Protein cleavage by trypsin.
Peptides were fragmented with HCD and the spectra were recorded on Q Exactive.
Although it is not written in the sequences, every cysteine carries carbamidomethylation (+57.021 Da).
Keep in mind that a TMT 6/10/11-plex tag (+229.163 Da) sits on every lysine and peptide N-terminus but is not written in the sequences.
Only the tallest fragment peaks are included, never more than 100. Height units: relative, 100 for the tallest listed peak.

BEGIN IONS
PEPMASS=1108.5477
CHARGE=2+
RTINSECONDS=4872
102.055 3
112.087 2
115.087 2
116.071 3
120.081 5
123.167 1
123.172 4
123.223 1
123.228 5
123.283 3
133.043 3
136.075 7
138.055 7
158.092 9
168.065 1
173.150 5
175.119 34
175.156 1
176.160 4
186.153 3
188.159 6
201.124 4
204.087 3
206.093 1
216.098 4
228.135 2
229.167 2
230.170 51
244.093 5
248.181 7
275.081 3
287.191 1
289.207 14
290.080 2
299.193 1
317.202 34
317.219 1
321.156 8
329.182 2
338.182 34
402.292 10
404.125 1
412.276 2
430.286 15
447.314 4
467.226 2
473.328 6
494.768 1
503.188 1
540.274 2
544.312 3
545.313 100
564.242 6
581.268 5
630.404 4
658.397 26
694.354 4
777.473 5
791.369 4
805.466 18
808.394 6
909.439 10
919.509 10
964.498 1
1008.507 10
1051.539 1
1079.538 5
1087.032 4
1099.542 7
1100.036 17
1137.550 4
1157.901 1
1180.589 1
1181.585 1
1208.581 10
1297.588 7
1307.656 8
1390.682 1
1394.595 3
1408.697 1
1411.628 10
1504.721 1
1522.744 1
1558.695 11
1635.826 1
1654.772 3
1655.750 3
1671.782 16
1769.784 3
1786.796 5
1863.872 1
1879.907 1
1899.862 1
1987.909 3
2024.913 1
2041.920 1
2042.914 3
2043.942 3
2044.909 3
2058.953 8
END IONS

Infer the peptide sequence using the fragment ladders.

The neutral mass of the precursor (m/z 1108.5477, 2+) is 2215.081 Da.

Start at 19.018 (water plus a proton) and follow the y series from the C-terminus:
y1 175.119: +156.101 = R
y2 338.182: +163.063 = Y
y3 467.226: +129.044 = E
y4 581.268: +114.042 = N
y5 694.354: +113.086 = L/I
y6 808.394: +114.040 = N
y7 909.439: +101.045 = T
y8 1008.507: +99.068 = V
y9 1137.550: +129.043 = E
y10 1297.588: +160.038 = C(+57.02)
y11 1411.628: +114.040 = N
y12 1558.695: +147.067 = F
y13 1671.782: +113.087 = L/I
y14 1786.796: +115.014 = D
The last y ion falls 429.29 short of MH+, which corresponds to a mass that would fit L/I + S, or T + V, after taking off the terminal +229.16

In the b series, reading runs from the N-terminus and begins at a proton (1.007):
b1 317.202: +316.195 = S with the terminal +229.16
b2 430.286: +113.084 = L/I
b3 545.313: +115.027 = D
b4 658.397: +113.084 = L/I
b5 805.466: +147.069 = F
b6 919.509: +114.043 = N
b7 1079.538: +160.029 = C(+57.02)
b8 1208.581: +129.043 = E
b9 1307.656: +99.075 = V
b10 1408.697: +101.041 = T
b11 1522.744: +114.047 = N
b12 1635.826: +113.082 = L/I

This spectrum was matched to SLDLFNCEVTNLNEYR, which has a computed mass of 2215.078 Da. The ladders do not distinguish L from I.

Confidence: secure, 99%
Assignments: b3 = 545.313, intact tag = 230.170, y2 = 338.182, b1 = 317.202, y1 = 175.119, b4 = 658.397, b5 = 805.466, prec-NH3(2+) = 1100.036, y13 = 1671.782, b2 = 430.286, a1 = 289.207, y12 = 1558.695, y11 = 1411.628, b6 = 919.509, b8 = 1208.581, y8 = 1008.507, y7 = 909.439, a2 = 402.292, y1-NH3 = 158.092, b9 = 1307.656, y2-NH3 = 321.156, y10 = 1297.588, immonium Y = 136.075, prec-H2O(2+) = 1099.542, y6 = 808.394, y4-NH3 = 564.242, b7 = 1079.538, y14 = 1786.796, y4 = 581.268, immonium F = 120.081, a5 = 777.473, internal NE = 244.093, y5 = 694.354, internal TN = 216.098, y9 = 1137.550, internal VT = 201.124, a4 = 630.404, y6-NH3 = 791.369, immonium C(cam) = 133.043, internal NC = 275.081, immonium E = 102.055, y11-NH3 = 1394.595, y14-NH3 = 1769.784, y3 = 467.226, immonium R-NH3 = 112.087, internal NL = 228.135, b2-H2O = 412.276, internal CE = 290.080, internal TNL = 329.182, a8 isotope = 1181.585, b11 = 1522.744, internal NCEV = 503.188, a7 = 1051.539, b10-H2O = 1390.682, a8 = 1180.589, b12 = 1635.826, internal NCE = 404.125, b10 = 1408.697, b11-H2O = 1504.721